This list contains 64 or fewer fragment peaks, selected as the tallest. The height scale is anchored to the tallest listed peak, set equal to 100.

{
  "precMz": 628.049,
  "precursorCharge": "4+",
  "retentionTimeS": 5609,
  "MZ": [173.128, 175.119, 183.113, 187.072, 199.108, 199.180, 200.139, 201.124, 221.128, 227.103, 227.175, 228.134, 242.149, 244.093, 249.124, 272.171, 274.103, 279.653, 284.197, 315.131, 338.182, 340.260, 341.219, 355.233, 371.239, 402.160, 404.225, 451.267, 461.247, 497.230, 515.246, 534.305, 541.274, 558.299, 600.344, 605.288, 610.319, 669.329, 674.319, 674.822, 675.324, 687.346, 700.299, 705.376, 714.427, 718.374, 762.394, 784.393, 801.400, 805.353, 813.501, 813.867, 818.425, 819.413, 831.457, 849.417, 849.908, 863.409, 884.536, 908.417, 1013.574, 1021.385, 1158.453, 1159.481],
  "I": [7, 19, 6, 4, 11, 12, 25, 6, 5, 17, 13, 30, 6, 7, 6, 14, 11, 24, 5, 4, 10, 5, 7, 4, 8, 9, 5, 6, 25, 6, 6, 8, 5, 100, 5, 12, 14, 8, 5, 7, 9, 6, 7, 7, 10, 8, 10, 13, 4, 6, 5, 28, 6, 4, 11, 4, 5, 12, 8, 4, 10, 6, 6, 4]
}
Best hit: NIIQHFENSHQYDVPEPGTQR (high)
Mods: none; Molecular formula: C109H161N33O36; Matched intensity: 60%; Cleavages seen: 10 of 20; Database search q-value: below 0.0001; Protein: Rho guanine nucleotide exchange factor 11 (Arhgef11, Q68FM7); Residues: 597-617; Protein's organism: Mus musculus
Ion assignments: y1+ = 175.119 | internal PE-CO = 199.108 | internal II-CO = 199.180 | a2+ = 200.139 | internal PE = 227.103 | internal II = 227.175 | b2+ = 228.134 | internal IQ = 242.149 | internal EN = 244.093 | y5++ = 279.653 | b3+ = 341.219 | internal IIQ = 355.233 | y3+ = 404.225 | b4-H2O+ = 451.267 | y4+ = 461.247 | y5-NH3+ = 541.274 | y5+ = 558.299 | y6-H2O+ = 669.329 | b11++ = 674.822 | b11++ iso1 = 675.324 | y6+ = 687.346 | y7+ = 784.393 | b13-NH3++ = 805.353 | b13++ = 813.867 | b14++ = 863.409

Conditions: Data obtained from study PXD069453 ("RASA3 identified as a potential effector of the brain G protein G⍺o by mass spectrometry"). Taxonomy: Mus musculus. The peptides come from proteins digested with trypsin. Source instrument: Q Exactive Plus.